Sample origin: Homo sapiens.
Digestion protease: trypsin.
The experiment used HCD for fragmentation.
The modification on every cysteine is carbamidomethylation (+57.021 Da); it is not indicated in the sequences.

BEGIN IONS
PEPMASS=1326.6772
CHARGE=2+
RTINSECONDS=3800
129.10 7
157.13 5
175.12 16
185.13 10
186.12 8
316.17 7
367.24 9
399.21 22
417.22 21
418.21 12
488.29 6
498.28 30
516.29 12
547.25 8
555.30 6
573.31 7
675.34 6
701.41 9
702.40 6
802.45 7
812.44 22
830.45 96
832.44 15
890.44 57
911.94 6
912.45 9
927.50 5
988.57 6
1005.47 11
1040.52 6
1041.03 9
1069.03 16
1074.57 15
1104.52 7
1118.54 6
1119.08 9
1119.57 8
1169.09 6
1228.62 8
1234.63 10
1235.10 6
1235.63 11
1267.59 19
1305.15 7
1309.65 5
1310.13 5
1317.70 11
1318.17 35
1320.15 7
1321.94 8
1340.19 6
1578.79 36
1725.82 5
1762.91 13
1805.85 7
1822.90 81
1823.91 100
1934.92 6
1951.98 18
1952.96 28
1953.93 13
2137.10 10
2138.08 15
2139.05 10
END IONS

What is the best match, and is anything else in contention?
  ALMTVGKEPFPTIYVDSQKENER - 0.99

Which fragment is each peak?
a2+ 157.13; y1+ 175.12; b2+ 185.13; int. GK 186.12; b3+ 316.17; b4-H2O+ 399.21; b4+ 417.22; y3+ 418.21; a5+ 488.29; b5-H2O+ 498.28; b5+ 516.29; y4+ 547.25; b6-H2O+ 555.30; b6+ 573.31; y5+ 675.34; b7+ 701.41; a8+ 802.45; b8-H2O+ 812.44; b8+ 830.45; y7+ 890.44; y15++ 911.94; b9+ 927.50; y8+ 1005.47; y17++ 1040.52; y18++ 1069.03; b10+ 1074.57; y9+ 1104.52; y19++ 1118.54; y20++ 1169.09; y21++ 1234.63; y10+ 1267.59; precursor-NH3++ 1318.17; y13+ 1578.79; y14+ 1725.82; b16+ 1762.91; y15-NH3+ 1805.85; y15+ 1822.90; y15+ M+1 1823.91; y16-NH3+ 1934.92; y18+ 2137.10; y18+ M+1 2138.08

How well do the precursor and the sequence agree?
The m/z calculates to 1326.6705, so the error is +5.0 ppm.

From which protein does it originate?
Asparagine--tRNA ligase, cytoplasmic (NARS1, O43776), residues 32 to 54.

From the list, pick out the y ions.
y1, y3, y4, y5, y7, y8, y9, y10, y13, y14, y15, y17, y18, y19, y20 and y21.